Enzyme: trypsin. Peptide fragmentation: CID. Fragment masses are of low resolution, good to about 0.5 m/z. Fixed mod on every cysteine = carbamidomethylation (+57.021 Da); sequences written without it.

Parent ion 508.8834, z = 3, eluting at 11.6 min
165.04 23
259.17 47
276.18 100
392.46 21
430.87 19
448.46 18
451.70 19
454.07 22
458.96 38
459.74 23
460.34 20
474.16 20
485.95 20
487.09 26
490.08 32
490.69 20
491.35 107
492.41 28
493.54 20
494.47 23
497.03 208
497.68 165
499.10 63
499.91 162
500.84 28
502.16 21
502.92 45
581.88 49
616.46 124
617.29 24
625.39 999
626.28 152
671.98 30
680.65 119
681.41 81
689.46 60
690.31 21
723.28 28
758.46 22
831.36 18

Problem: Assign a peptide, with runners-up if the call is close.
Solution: FQSNTSHSDMNEK [very high]

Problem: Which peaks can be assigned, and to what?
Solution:
y11(2+) or b11(2+)	625.39
b11-H2O(2+) or y11-H2O(2+)	616.46
y2 or b2	276.18
y12(2+)	689.46
y10(2+)	581.88
y6	723.28
y8(2+)	474.16

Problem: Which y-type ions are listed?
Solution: y6, y8, y10 and y12.

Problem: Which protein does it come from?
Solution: Caspase-7 (CGI_10023427, K1QSW8), residues 276 to 288; the same sequence is also encoded elsewhere (other genes: 3).

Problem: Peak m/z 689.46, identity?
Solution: The ion at m/z 689.46 is y12(2+), corresponding to the last 12 residues (QSNTSHSDMNEK), charge 2+.

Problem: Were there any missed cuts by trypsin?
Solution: No missed cleavages.